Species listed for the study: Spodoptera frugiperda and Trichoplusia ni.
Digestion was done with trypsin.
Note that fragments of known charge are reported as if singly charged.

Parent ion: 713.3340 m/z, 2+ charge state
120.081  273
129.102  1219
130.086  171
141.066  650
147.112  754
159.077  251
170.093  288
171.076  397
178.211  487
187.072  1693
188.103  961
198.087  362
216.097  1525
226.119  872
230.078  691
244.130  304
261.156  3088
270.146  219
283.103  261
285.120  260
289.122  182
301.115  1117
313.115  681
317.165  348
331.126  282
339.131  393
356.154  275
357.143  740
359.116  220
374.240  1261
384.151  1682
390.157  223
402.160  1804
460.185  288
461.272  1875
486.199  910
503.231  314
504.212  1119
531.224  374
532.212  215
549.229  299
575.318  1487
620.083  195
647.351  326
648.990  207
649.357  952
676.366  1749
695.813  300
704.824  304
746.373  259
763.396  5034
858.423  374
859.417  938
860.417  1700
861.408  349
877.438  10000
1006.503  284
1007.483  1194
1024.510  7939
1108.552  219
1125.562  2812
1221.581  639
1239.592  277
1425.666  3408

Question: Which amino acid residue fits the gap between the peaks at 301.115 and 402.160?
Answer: Delta = 101.045; match: threonine (T) (residue mass 101.048).

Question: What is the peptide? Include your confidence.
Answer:
1. ADNTFNSTNSLNK [confident]

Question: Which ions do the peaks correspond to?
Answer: 120.08 immonium F | 129.10 y1-H2O | 130.09 y1-NH3 | 147.11 y1 | 159.08 a2 | 187.07 b2 | 188.10 internal NT-CO | 198.09 internal NT-H2O | 216.10 internal NT | 230.08 internal DN | 244.13 y2-NH3 | 261.16 y2 | 283.10 b3-H2O | 301.12 b3 | 313.12 internal DNT-H2O | 331.13 internal DNT | 374.24 y3 | 384.15 b4-H2O | 402.16 b4 | 461.27 y4 | 531.22 b5-H2O | 532.21 b5-NH3 | 549.23 b5 | 575.32 y5 | 676.37 y6 | 704.82 precursor-NH3(2+) | 746.37 y7-NH3 | 763.40 y7 | 859.42 y8-H2O | 860.42 y8-NH3 | 877.44 y8 | 1006.50 y9-H2O | 1007.48 y9-NH3 | 1024.51 y9 | 1125.56 y10 | 1221.58 y11-H2O | 1239.59 y11 | 1425.67 precursor

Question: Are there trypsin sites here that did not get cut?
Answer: The peptide contains none.

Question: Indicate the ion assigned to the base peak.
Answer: The annotation at m/z 877.438 is y8, which stands for the last 8 residues (NSTNSLNK), charge 1+.

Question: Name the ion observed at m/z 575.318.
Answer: m/z 575.318 represents y5, namely the last 5 residues (NSLNK), charge 1+.